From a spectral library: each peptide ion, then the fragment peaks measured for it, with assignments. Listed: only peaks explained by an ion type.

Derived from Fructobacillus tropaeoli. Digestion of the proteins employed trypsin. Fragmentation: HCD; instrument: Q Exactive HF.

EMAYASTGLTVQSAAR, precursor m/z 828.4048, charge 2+
72.081 6 V immonium
86.097 21 L/I immonium
102.055 12 a1
136.075 100 Y immonium
158.092 9 y1-NH3
159.077 5 internal AS
175.119 13 y1
207.113 24 internal AY-CO
233.095 40 a2
235.108 32 internal AY
243.080 16 b2-H2O
246.155 9 y2
261.090 52 b2
306.144 13 internal AYA
314.116 35 b3-H2O
332.127 67 b3
366.147 11 internal MAY
373.208 9 internal TGLT
404.223 21 y4
467.196 7 a4
477.180 19 b4-H2O
495.185 6 b4
532.285 16 y5
548.214 7 b5-H2O
631.350 14 y6
732.398 21 y7
Conf.: very strong, 99%

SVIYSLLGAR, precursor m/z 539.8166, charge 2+
60.045 2 a1
72.081 15 V immonium
86.097 100 L/I immonium
136.076 13 Y immonium
158.092 2 y1-NH3
159.113 70 a2
175.119 10 y1
187.108 45 b2
201.124 1 internal SL
246.156 1 y2
249.160 14 internal IY-CO
251.102 2 internal YS
277.154 5 internal IY
282.181 1 b3-H2O
286.152 3 y3-NH3
300.192 9 b3
303.177 10 y3
346.176 3 internal IYS-H2O
364.185 3 internal IYS
399.233 3 y4-NH3
416.262 11 y4
529.345 7 y5
616.377 28 y6
761.428 1 y7-H2O
779.441 17 y7
892.526 4 y8
Conf.: very strong, 99%

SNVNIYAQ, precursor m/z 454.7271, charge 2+
60.045 14 a1
72.081 54 V immonium
84.045 34 Q-NH3 immonium
86.097 91 L/I immonium
87.056 7 N immonium
101.071 22 Q immonium
130.050 63 y1-NH3
136.076 91 Y immonium
147.076 100 y1
186.123 9 internal NV-CO
200.139 11 internal NI-CO
201.087 18 y2-NH3
202.082 41 b2
214.118 13 internal NV
218.113 32 y2
228.135 10 internal NI
301.151 13 b3
327.202 5 internal VNI
391.200 6 internal NIY
398.168 7 b4-NH3
415.192 13 b4
511.251 5 b5-NH3
528.278 12 b5
Conf.: very strong, 99%